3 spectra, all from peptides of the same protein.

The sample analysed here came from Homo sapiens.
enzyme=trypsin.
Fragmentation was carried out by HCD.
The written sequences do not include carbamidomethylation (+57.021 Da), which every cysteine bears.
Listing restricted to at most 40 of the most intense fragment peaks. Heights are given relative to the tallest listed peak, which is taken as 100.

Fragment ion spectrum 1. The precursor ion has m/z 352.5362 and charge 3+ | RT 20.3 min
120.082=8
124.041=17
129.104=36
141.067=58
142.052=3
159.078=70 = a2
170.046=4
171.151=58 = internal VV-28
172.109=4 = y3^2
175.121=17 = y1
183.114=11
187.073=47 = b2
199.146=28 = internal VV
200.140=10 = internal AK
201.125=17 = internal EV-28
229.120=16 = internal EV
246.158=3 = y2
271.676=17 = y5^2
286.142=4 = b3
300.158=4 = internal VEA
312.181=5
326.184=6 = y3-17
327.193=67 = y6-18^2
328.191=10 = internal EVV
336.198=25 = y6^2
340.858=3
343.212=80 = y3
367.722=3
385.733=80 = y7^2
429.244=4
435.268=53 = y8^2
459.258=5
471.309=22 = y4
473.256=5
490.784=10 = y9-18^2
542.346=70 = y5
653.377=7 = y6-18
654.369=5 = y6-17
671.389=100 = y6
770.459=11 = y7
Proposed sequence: GEVVEAKPAR 99%

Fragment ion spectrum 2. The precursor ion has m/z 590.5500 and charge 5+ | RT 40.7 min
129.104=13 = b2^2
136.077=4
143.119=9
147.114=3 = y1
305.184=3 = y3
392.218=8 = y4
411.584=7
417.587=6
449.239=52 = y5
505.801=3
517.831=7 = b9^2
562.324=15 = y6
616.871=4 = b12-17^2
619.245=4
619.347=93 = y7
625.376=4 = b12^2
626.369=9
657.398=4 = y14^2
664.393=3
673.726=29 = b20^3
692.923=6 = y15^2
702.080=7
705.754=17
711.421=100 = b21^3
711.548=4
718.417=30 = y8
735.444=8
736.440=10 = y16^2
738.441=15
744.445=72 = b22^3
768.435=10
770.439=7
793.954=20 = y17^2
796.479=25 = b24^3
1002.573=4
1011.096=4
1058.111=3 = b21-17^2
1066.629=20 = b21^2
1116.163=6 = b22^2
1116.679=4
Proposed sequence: KKQTLKIGHGGTLDSAARGVLVVGIGSGTK 99%

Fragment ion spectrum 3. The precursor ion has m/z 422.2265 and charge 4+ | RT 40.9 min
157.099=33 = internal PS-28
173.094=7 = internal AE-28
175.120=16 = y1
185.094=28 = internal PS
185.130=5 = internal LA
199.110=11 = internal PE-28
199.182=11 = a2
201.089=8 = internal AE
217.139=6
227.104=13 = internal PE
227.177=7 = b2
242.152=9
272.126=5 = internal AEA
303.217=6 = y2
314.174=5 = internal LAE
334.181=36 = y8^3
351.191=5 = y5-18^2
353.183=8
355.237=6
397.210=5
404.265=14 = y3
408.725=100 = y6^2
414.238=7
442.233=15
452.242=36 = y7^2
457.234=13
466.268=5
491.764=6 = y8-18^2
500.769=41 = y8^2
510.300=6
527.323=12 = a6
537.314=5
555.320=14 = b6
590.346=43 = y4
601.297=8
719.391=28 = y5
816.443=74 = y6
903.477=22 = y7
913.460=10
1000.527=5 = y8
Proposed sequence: LLAEAGMPSPEWTKR 99%

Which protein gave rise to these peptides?
Pseudouridylate synthase TRUB1 (TRUB1, Q8WWH5).

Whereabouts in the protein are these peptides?
LLAEAGMPSPEWTKR (93-107), KKQTLKIGHGGTLDSAARGVLVVGIGSGTK (108-137), GEVVEAKPAR (217-226).

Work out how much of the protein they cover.
16% of the protein: 55 of 349 residues.